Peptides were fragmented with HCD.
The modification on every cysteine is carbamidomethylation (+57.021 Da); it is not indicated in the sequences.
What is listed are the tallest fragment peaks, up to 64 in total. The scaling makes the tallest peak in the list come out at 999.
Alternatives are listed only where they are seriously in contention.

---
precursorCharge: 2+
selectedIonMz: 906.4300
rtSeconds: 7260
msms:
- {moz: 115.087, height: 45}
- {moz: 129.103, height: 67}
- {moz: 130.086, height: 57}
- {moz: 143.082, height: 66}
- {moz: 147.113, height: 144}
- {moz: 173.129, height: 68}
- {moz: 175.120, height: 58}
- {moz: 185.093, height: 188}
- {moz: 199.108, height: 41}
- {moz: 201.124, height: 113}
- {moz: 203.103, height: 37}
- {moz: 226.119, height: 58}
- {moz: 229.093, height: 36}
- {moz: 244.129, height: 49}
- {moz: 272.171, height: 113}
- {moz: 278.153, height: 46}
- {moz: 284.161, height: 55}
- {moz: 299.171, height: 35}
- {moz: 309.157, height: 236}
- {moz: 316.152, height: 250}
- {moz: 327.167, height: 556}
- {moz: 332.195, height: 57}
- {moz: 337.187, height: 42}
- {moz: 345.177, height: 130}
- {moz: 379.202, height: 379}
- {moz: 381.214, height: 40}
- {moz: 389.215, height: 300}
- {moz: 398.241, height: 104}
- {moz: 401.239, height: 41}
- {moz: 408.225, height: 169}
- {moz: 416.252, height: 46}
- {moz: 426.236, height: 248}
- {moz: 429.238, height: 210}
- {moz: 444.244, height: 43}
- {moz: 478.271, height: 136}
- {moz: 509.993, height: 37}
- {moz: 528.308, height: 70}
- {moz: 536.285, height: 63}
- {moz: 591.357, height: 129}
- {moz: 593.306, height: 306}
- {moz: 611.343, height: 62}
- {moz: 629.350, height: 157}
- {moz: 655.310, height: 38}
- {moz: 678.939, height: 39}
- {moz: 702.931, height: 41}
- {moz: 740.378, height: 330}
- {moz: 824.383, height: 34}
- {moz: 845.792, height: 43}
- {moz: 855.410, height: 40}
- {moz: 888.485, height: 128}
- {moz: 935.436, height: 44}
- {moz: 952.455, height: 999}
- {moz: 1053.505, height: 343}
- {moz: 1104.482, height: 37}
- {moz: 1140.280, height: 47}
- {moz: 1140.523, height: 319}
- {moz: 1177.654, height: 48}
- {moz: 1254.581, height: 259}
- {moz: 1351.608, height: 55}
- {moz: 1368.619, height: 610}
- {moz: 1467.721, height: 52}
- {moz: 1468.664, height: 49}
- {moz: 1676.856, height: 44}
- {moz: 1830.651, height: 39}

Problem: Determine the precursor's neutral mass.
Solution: 1810.845 Da, where the mass equals 2 times (m/z − 1.00728).

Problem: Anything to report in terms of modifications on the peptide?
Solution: No, none.

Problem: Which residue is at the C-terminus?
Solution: Residue: lysine (K).

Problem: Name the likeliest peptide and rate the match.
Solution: {"AATTVNNSTPDFGFGGQK": 0.99}

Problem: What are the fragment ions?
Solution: 147.113 y1 | 332.195 y3 | 389.215 y4 | 536.285 y5 | 593.306 y6 | 740.378 y7 | 855.410 y8 | 952.455 y9 | 1053.505 y10 | 1140.523 y11 | 1254.581 y12 | 1368.619 y13 | 143.082 b2 | 244.129 b3 | 345.177 b4 | 444.244 b5 | 129.103 y1-H2O | 130.086 y1-NH3 | 935.436 y9-NH3 | 1351.608 y13-NH3 | 226.119 b3-H2O | 327.167 b4-H2O | 426.236 b5-H2O | 655.310 b7-NH3 | 115.087 a2 | 416.252 a5 | 173.129 int. TV-CO | 185.093 int. TT-H2O | 199.108 int. TP | 201.124 int. TV | 203.103 int. TT | 229.093 int. NN

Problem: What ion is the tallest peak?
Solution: That's y9 at m/z 952.455, in other words the last 9 residues (PDFGFGGQK), charge 1+.

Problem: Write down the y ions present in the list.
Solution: y1, y3, y4, y5, y6, y7, y8, y9, y10, y11, y12 and y13.

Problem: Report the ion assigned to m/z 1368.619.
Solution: That's y13 at m/z 1368.619, in other words the last 13 residues (NNSTPDFGFGGQK), charge 1+.

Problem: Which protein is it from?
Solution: Far upstream element-binding protein 2 (KHSRP, Q92945), residues 92 to 109.